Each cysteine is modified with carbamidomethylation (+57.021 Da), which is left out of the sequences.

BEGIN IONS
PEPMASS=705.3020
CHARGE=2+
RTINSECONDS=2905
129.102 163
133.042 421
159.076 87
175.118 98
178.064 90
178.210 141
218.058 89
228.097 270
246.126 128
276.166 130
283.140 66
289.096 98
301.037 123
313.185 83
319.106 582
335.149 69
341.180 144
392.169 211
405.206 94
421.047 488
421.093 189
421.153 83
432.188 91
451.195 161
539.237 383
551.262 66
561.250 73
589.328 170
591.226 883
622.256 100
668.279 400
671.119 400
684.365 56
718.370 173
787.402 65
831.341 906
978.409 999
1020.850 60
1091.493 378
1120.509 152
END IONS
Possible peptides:
1. TGCLFYEFGCR [firm]
Chemical formula: C62H88N16O18S2; Monoisotopic mass: 1408.5904 Da; Matched intensity: 51%; Backbone bonds with an ion: 9 of 10; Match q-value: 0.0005; Source protein: NADH ubiquinone oxidoreductase 20 kDa subunit (MSMEI_2206, I7G634); Location: 224-234; Species: Mycolicibacterium smegmatis
Peak annotations: 133.042 = imm. C(cam); 159.076 = b2; 175.118 = y1; 218.058 = internal-GC; 319.106 = b3; 335.149 = y2; 392.169 = y3; 432.188 = b4; 539.237 = y4; 561.250 = b5-H2O; 668.279 = y5; 831.341 = y6; 978.409 = y7; 1091.493 = y8

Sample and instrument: Sample from Mycolicibacterium smegmatis. Enzymatic digestion was performed using trypsin. Which instrument and fragmentation? Orbitrap Fusion Lumos and HCD.